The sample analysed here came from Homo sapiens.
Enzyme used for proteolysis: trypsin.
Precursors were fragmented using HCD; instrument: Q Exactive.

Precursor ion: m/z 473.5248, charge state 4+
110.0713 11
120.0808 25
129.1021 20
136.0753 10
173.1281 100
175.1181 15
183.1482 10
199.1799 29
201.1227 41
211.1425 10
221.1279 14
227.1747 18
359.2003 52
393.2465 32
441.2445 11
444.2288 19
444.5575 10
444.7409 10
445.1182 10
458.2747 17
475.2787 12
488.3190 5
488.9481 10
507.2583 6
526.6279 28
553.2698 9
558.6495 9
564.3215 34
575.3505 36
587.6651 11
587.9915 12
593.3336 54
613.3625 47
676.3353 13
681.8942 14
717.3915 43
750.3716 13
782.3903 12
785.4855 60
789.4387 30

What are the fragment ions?
y1: 175.12
y4: 488.32
y5: 575.35
y7: 785.49
y7++: 393.25
y11++: 613.36
y12++: 681.89
y14++: 789.44
y14+++: 526.63
y15+++: 564.32
y16+++: 593.33
b2: 201.12
a2: 173.13
int PL-CO: 183.15
int PL: 211.14
int PSQK: 441.24
Imm-H: 110.07

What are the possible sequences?
LSINTHPSQKPLSITVR, 0.99

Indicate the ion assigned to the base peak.
The peak at m/z 173.1281 is assigned to a2, which represents the first 2 residues (LS), charge 1+, minus CO.